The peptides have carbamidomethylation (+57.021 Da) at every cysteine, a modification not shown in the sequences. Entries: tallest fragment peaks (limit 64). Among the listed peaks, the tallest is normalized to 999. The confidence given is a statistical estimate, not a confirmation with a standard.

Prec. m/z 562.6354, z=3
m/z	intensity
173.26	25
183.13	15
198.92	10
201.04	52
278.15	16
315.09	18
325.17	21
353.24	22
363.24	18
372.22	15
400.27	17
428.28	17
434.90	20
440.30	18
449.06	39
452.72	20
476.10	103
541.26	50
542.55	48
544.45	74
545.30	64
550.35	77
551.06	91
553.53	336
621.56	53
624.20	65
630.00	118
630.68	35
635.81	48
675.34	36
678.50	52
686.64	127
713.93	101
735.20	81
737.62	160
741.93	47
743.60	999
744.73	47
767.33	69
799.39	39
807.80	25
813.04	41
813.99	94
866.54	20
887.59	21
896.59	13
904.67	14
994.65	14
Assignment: AENLQLLTENELHR[Label:13C(6)] - 80%; alternatively none of these - 20%
Observed mass: 1684.884 Da
Fragment assignments: 743.60 = y12++, 686.64 = y11++, 630.00 = y10++, 201.04 = b2, 807.80 = y13++

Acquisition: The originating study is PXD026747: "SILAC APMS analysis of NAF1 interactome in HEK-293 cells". The sample originates from Homo sapiens. Experimental condition: strain: Flp-In T-REx 293; material: cells; time: 3 h induction. Enzyme: trypsin. For these measurements the instrument was LTQ Orbitrap Elite. Low-resolution MS/MS; allow 0.5 m/z on fragment masses.